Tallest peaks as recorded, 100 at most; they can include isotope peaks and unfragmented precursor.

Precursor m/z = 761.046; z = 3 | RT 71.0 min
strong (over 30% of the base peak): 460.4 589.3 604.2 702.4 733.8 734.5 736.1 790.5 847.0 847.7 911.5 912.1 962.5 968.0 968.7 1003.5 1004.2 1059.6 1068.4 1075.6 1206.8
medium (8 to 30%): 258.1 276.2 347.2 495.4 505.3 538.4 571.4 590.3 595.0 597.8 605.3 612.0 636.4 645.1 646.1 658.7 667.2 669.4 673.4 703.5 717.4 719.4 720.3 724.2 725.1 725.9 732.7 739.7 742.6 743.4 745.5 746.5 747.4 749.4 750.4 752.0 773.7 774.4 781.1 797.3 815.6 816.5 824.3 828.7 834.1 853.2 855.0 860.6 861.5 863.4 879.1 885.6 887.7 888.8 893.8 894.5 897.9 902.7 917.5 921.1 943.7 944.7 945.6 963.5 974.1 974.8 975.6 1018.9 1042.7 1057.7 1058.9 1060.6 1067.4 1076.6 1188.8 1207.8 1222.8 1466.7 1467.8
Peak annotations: 347.2 [y(3)]; 460.4 [y(4)]; 589.3 [y(5)]; 702.4 [y(6)]; 815.6 [y(7)]; 944.7 [y(8)]; 1059.6 [y(9)]; 1206.8 [y(10)]; 719.4 [b(6)]; 962.5 [b(8)]; 1075.6 [b(9)]; 538.4 [b(9)(2+)]; 612.0 [b(10)(2+)]; 669.4 [b(11)(2+)]; 1466.7 [b(12)]; 733.8 [b(12)(2+)]; 790.5 [b(13)(2+)]; 847.0 [b(14)(2+)]; 911.5 [b(15)(2+)]; 968.0 [b(16)(2+)]; 1068.4 [b(18)(2+)]; 902.7 [b(15)-18(2+)]; 276.2 [y(2) or b(2)]; 604.2 [y(10)(2+) or b(5)]; 1003.5 [y(17)(2+) or b(17)(2+)]; 590.3 [y(5)+i]; 703.5 [y(6)+i]; 816.5 [y(7)+i]; 945.6 [y(8)+i]; 963.5 [b(8)+i]; 1060.6 [y(9)+i]; 1076.6 [b(9)+i]; 1207.8 [y(10)+i]; 1467.8 [b(12)+i]
Possible sequences:
1. FQSQIDDQIFDELLELAEK (confident)
Molecular formula: C102H157N23O36
Share of listed intensity explained: 51%
Bonds covered: 11 of 18
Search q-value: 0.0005
Protein match: Uncharacterized protein YlxR (ylxR, P32728)
Termini: one end was not made by the enzyme
Residues the ladder does not order: F1-D6, D7-Q8, A17-E18

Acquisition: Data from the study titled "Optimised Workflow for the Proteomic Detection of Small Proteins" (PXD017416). Biological source: Bacillus subtilis subsp. subtilis str. 168. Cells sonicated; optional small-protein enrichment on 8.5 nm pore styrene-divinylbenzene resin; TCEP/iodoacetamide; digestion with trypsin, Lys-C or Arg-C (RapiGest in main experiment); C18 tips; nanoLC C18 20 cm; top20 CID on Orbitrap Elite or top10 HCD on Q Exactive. Recorded for this sample: strain: 168 trp+; material: cells (intracellular proteins); extract: Lys-C digest; method: LTQ Orbitrap Elite, CID. Proteins were cut into peptides with trypsin. Fragmented by CID. MS2 resolution: low (0.5 m/z tolerance).